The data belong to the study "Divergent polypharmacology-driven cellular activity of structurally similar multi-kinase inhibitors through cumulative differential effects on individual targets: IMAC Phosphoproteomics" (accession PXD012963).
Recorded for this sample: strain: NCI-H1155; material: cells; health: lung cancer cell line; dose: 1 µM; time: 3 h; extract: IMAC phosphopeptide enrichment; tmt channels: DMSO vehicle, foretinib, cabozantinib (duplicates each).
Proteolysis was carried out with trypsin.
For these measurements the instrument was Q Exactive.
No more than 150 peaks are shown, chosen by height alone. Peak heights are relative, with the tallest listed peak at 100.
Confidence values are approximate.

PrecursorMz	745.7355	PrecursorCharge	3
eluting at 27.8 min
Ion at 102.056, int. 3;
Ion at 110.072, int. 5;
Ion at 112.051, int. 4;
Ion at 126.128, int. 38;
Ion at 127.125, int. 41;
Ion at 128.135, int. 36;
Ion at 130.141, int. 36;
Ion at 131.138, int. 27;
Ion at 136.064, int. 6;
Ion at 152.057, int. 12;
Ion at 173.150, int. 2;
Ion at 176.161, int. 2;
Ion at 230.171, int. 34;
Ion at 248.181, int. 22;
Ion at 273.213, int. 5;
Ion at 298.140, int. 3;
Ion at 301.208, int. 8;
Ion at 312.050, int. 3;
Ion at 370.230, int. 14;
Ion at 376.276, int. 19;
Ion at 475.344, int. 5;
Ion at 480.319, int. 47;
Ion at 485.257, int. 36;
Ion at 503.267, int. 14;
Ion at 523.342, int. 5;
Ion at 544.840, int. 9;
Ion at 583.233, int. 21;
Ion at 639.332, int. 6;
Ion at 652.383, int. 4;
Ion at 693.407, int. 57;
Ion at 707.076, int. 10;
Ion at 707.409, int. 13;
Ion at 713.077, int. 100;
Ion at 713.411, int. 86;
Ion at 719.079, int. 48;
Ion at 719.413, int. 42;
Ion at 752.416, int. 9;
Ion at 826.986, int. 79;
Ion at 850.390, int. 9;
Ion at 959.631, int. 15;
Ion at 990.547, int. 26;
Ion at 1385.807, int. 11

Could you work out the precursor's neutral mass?
In daltons, 2234.185, from (m/z − 1.00728) × 3.

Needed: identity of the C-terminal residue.
Residue: lysine (K).

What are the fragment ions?
y1+ +K(tmt) 376.276
y4+ +PK(tmt)E 959.631
y4++ 480.319
y5++ +E 544.840
y8+ +PAE 1385.807
y8++ 693.407
y11++ +PGL 826.986
b1+ +(tmt)-A 301.208
b3+ +S(ph)D 583.233
b6+ +PGL 850.390
b2-H3PO4+ 370.230
b3-H3PO4+ 485.257
b5-H3PO4+ 639.332
b6-H3PO4+ 752.416
a1+ 273.213
parent-H3PO4+++ 713.077
int(PAE) 298.140
E immonium 102.056
tag ion 230.171
tag reporter 126.128
tag reporter 127.125
tag reporter 128.135
tag reporter 130.141
tag reporter 131.138
parent-H3PO4+++ M+1 713.411

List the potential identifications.
  (tmt)-AS(ph)DPGLPAEEPK(tmt)EK(tmt), 0.99

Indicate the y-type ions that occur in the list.
y1, y4, y5, y8 and y11.

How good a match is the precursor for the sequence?
Since the calculated m/z is 745.7341, the error works out to +1.9 ppm.

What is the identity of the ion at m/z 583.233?
m/z 583.233 is b3+: the first 3 residues (ASD), charge 1+.

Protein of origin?
Multifunctional protein CAD (CAD, P27708), residues 1858 to 1871.